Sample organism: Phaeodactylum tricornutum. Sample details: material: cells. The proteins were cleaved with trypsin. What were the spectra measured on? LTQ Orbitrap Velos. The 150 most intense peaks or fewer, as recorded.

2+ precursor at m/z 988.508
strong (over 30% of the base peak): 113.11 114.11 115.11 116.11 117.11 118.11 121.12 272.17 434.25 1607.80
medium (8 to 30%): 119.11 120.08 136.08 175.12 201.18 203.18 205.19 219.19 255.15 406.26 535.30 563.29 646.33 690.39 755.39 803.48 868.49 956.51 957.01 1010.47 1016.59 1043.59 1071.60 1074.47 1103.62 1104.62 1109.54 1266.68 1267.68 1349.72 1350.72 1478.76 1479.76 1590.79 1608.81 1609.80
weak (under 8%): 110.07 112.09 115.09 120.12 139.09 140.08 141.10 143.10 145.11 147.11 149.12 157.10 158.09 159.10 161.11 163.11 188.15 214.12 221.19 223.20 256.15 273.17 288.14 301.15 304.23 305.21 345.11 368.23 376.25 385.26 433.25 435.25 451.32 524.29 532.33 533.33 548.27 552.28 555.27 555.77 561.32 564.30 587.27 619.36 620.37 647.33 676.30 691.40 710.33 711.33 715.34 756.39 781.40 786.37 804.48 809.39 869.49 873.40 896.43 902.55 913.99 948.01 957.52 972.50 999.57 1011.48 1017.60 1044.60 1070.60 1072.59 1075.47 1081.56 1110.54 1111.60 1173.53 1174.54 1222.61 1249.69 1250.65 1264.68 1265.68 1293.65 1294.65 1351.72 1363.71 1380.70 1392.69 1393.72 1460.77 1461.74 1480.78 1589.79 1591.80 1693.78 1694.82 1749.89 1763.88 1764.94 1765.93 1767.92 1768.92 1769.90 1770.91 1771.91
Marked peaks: 121.12 -> reporter | 116.11 -> reporter | 113.11 -> reporter | 114.11 -> reporter | 434.25 -> b1 | 115.11 -> reporter | 118.11 -> reporter | 117.11 -> reporter | 272.17 -> y2 | 255.15 -> y2-NH3 | 119.11 -> reporter | 563.29 -> b2 | 1478.76 -> y13-CH4SO | 1479.76 -> y13-CH4SO isotope | 1103.62 -> y10 | 175.12 -> y1 | 1266.68 -> y11 | 1349.72 -> y12-CH4SO | 956.51 -> precursor-CH4SO^2 | 1010.47 -> b6-CH4SO | 957.01 -> precursor-CH4SO^2 isotope | 646.33 -> b3-CH4SO | 803.48 -> y7 | 1350.72 -> y12-CH4SO isotope | 535.30 -> a2 | 690.39 -> y6 | 1016.59 -> y9 | 1104.62 -> y10 isotope | 1267.68 -> y11 isotope | 406.26 -> a1 | 1074.47 -> b6 | 136.08 -> Imm-Y | 1109.54 -> b7-CH4SO | 532.33 -> y4 | 902.55 -> y8 | 1011.48 -> b6-CH4SO isotope | 1480.78 -> y13-CH4SO 2nd isotope | 385.26 -> y3 | 435.25 -> b1 isotope | 112.09 -> Imm-R-NH3 | 710.33 -> b3 | 619.36 -> y5 | 804.48 -> y7 isotope | 1351.72 -> y12-CH4SO 2nd isotope | 957.52 -> precursor-CH4SO^2 2nd isotope | 158.09 -> y1-NH3 | 564.30 -> b2 isotope | 1017.60 -> y9 isotope | 368.23 -> y3-NH3 | 647.33 -> b3-CH4SO isotope | 1110.54 -> b7-CH4SO isotope | 691.40 -> y6 isotope | 896.43 -> b5-CH4SO | 120.12 -> reporter | 273.17 -> y2 isotope | 256.15 -> y2-NH3 isotope | 301.15 -> int SNV | 1075.47 -> b6 isotope | 711.33 -> b3 isotope | 873.40 -> b4 | 1380.70 -> b10-CH4SO | 533.33 -> y4 isotope
Putative IDs:
#1 (+304.21)-EEM(+15.99)YSNVLASFIPR, probability 0.99
Molecular formula: C81[13C]7H138N21[15N]O27S | Monoisotopic mass: 1975.0028 Da | Explained intensity: 68% | Protein: PsbP C-terminal domain-containing protein (PHATRDRAFT_48359, B7G6V4) | Residues: 203-216 | Order not shown by the fragments: none